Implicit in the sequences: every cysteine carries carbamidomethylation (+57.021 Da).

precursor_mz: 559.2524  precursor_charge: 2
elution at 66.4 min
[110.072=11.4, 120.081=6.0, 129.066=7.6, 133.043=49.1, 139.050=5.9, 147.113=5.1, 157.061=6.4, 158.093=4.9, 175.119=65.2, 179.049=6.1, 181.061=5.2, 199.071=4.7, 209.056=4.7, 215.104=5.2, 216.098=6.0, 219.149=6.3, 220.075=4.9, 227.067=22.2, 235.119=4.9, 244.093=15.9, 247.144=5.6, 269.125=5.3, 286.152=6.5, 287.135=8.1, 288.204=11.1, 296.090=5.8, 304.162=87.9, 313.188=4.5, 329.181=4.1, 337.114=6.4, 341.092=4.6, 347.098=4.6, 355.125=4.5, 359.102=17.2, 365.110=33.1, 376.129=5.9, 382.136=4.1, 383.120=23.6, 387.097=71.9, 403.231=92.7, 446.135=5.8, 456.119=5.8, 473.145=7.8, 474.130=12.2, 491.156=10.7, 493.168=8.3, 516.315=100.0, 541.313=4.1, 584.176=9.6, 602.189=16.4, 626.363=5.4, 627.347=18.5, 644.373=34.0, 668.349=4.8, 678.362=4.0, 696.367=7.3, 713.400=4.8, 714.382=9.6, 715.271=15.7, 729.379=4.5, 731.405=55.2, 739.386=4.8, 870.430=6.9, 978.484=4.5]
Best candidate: [-17.0265]-QDCSQLVER - very high
Modifications: cyclisation to pyroglutamate on the N-terminus
Monoisotopic mass: 1116.4870 Da
Mass error: +2.9 ppm
From protein: E3 ubiquitin-protein ligase HECTD1 (HECTD1, Q9ULT8)
Observed mass: 1116.490 Da
Order taken from the database: Q1-D2
Fragment assignments:
[110.072=11.4 <unknown>, 120.081=6.0 <unknown>, 129.066=7.6 <unknown>, 133.043=49.1 <immonium C(cam)>, 139.050=5.9 <unknown>, 147.113=5.1 <unknown>, 157.061=6.4 <unknown>, 158.093=4.9 <y1-17>, 175.119=65.2 <y1>, 179.049=6.1 <unknown>, 181.061=5.2 <unknown>, 199.071=4.7 <a2>, 209.056=4.7 <b2-18>, 215.104=5.2 <unknown>, 216.098=6.0 <internal-SQ>, 219.149=6.3 <unknown>, 220.075=4.9 <unknown>, 227.067=22.2 <b2>, 235.119=4.9 <unknown>, 244.093=15.9 <unknown>, 247.144=5.6 <unknown>, 269.125=5.3 <unknown>, 286.152=6.5 <y2-18>, 287.135=8.1 <y2-17>, 288.204=11.1 <unknown>, 296.090=5.8 <unknown>, 304.162=87.9 <y2>, 313.188=4.5 <unknown>, 329.181=4.1 <internal-SQL>, 337.114=6.4 <unknown>, 341.092=4.6 <unknown>, 347.098=4.6 <unknown>, 355.125=4.5 <unknown>, 359.102=17.2 <a3>, 365.110=33.1 <unknown>, 376.129=5.9 <internal-CSQ>, 382.136=4.1 <unknown>, 383.120=23.6 <unknown>, 387.097=71.9 <b3>, 403.231=92.7 <y3>, 446.135=5.8 <a4>, 456.119=5.8 <b4-18>, 473.145=7.8 <unknown>, 474.130=12.2 <b4>, 491.156=10.7 <internal-DCSQ>, 493.168=8.3 <unknown>, 516.315=100.0 <y4>, 541.313=4.1 <unknown>, 584.176=9.6 <b5-18>, 602.189=16.4 <b5>, 626.363=5.4 <y5-18>, 627.347=18.5 <y5-17>, 644.373=34.0 <y5>, 668.349=4.8 <unknown>, 678.362=4.0 <unknown>, 696.367=7.3 <unknown>, 713.400=4.8 <y6-18>, 714.382=9.6 <y6-17>, 715.271=15.7 <b6>, 729.379=4.5 <unknown>, 731.405=55.2 <y6>, 739.386=4.8 <unknown>, 870.430=6.9 <unknown>, 978.484=4.5 <unknown>]

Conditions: The biological material was derived from Homo sapiens. Sample details: strain: HEK293T; material: cells; method: Q Exactive, data-dependent MS/MS. The proteins underwent trypsin digestion. For these spectra the fragmentation method was HCD.